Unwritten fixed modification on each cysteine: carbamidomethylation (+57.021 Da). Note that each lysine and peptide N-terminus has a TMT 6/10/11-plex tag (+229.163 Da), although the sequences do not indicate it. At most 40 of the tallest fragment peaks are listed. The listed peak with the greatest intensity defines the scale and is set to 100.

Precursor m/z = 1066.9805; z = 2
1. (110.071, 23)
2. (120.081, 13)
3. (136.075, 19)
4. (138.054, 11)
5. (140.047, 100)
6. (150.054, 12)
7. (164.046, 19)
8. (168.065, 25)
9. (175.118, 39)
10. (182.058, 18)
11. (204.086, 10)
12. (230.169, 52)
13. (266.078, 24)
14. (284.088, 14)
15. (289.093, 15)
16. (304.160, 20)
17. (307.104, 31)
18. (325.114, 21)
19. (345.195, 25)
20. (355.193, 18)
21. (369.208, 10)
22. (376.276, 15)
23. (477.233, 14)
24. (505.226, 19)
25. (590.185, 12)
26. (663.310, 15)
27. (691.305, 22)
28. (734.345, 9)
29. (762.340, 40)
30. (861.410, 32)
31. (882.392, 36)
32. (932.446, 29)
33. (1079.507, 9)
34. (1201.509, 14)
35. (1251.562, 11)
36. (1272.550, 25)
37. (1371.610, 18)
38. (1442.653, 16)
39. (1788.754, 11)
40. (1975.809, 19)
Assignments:
y(1) +R	175.118
y(2) +E	304.160
y(7)	882.392
y(10) +FGD	1201.509
y(11) +A	1272.550
y(12) +V	1371.610
y(13) +A	1442.653
y(15) +CW	1788.754
b(1) +D	345.195
b(2) +C	505.226
b(3) +W	691.305
b(4) +A	762.340
b(5) +V	861.410
b(6) +A	932.446
b(7) +F	1079.507
b(9) +GD	1251.562
a(2)	477.233
a(3)	663.310
a(4)	734.345
imm(F)	120.081
imm(Y)	136.075
intact tag	230.169
ID: DCWAVAFGDTYNAEER
ID confidence: confident, 99%
Modified residues: only the fixed ones
Molecular formula: C90[13C]4H134N23[15N]O31S
Matched intensity: 55%
Bond coverage: 10 of 15
Measured neutral mass: 2131.946 Da
Stretches of unproven order: G8-D9, T10-E14

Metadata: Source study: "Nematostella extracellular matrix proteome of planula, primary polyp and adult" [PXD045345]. The sample was obtained from Nematostella vectensis. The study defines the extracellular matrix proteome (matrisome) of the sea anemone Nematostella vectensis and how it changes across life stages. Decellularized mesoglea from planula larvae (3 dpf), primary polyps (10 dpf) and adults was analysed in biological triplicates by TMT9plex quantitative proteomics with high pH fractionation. Recorded for this sample: material: decellularized mesoglea (extracellular matrix). Digestion: trypsin. Instrument for these spectra: Q Exactive.